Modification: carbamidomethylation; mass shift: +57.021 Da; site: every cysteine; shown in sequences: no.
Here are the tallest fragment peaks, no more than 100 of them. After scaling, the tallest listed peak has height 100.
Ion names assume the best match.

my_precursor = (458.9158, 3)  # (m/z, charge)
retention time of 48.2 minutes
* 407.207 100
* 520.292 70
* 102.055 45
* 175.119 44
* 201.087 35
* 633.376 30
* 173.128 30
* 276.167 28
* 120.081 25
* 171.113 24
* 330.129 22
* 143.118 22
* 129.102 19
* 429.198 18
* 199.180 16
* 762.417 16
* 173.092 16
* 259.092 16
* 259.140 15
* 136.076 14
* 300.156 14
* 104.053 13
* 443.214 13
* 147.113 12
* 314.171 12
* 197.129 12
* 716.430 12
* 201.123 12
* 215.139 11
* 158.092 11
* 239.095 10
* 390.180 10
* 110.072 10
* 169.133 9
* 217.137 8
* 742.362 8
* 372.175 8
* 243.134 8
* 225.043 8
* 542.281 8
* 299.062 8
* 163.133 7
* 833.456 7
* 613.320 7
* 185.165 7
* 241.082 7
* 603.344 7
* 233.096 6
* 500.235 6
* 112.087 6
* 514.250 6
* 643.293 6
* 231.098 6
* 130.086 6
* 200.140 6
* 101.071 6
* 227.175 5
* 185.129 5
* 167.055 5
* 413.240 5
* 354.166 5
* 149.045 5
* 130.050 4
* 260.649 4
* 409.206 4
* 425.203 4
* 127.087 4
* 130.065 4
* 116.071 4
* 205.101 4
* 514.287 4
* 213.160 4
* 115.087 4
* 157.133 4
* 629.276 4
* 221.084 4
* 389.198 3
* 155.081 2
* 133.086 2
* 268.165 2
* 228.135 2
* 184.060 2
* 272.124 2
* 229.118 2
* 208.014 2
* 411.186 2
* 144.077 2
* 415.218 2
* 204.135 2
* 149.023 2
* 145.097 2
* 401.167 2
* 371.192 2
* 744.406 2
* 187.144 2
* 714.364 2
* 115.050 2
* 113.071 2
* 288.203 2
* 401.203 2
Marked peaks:
175.119 y1 +R
276.167 y2 +T
407.207 y3 +M
520.292 y4 +I
260.649 y4^2+
633.376 y5 +L
762.417 y6 +E
833.456 y7 +A
171.113 b2 +VA
300.156 b3 +E
429.198 b4 +E
542.281 b5 +I
613.320 b6 +A
742.362 b7 +E
158.092 y1-NH3
259.140 y2-NH3
389.198 y3-H2O
390.180 y3-NH3
744.406 y6-H2O
411.186 b4-H2O
143.118 a2
401.203 a4
514.287 a5
714.364 a7
157.133 int. IA-CO
173.092 int. AE-CO
185.129 int. IA
199.180 int. LI-CO
201.087 int. AE
205.101 int. MT-CO
215.139 int. EI-CO
227.175 int. LI
231.098 int. EE-CO
233.096 int. MT
241.082 int. EE-H2O
243.134 int. EI
259.092 int. EE
314.171 int. EIA
330.129 int. AEE
354.166 int. EEI-H2O
372.175 int. EEI
443.214 int. AEEI
102.055 immonium E
104.053 immonium M
112.087 immonium R-NH3
Candidates:
1) VAEEIAELIMTR: 0.99
Formula: C59H103N15O20S | Calculated mass: 1373.7225 Da | Precursor mass error: +2.3 ppm | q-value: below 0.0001 | Protein: 7,8-dihydroneopterin aldolase (folB, B6EM13) | Position in protein: 75-86 | Neutral mass: 1373.726 Da

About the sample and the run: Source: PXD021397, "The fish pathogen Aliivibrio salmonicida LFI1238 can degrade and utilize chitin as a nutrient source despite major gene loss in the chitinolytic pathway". Sample source (organism): Aliivibrio salmonicida LFI1238. Sample conditions: strain: LFI1238; medium: minimal medium with 1% beta-chitin as sole carbon source; time: mid-exponential phase. For digestion, trypsin was used. Note that the data were acquired on Q Exactive with HCD fragmentation.